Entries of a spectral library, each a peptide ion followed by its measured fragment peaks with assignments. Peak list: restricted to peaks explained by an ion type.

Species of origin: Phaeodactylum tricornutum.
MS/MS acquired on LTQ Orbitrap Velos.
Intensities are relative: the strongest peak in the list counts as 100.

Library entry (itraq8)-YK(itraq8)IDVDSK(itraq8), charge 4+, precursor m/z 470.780
450.7880 100 = b2^2
564.8439 99 = b4^2
653.3741 33 = y3
538.3464 30 = y2
451.3118 28 = y1
136.0759 21 = Imm-Y
507.3300 17 = b3^2
671.8925 16 = b6^2
635.3635 15 = y3-H2O
187.1078 12 = DV-CO internal
468.2724 12 = b1
614.3785 11 = b5^2
305.2151 9 = tag ion
867.4717 9 = y5
229.1186 8 = ID internal
215.1030 7 = DV internal
849.4595 7 = y5-H2O
752.4430 7 = y4
269.6767 7 = y2^2
661.4151 7 = K(itraq8)ID internal
318.1852 4 = y3-H2O^2
734.4322 4 = y4-H2O
330.1296 3 = DVD internal
Conf.: highly likely